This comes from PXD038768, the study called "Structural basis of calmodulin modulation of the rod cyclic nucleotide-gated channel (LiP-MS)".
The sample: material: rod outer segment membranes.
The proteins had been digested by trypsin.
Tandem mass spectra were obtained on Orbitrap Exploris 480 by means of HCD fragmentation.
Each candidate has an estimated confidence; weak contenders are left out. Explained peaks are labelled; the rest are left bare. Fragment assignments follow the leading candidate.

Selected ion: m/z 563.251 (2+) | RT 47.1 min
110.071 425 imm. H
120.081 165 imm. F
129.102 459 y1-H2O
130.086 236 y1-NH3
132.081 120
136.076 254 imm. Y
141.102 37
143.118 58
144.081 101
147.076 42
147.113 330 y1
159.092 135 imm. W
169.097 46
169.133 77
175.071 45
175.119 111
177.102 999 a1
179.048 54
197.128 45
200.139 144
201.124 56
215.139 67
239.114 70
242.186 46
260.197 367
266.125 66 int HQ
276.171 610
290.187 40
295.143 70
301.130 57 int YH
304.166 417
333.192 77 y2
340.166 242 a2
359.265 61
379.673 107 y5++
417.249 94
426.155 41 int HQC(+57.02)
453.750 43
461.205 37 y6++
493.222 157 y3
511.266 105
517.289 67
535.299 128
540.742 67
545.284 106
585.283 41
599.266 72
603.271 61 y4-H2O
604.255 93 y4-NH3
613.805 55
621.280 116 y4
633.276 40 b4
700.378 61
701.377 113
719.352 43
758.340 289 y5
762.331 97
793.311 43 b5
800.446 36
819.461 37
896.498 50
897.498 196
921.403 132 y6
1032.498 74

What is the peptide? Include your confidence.
- (+57.02)-FYHQC(+57.02)WK (prob. 85%)
- anything else (prob. 15%)

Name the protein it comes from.
CD59 glycoprotein (CD59, Q32PA1), residues 59 to 65.

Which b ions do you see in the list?
b4 and b5.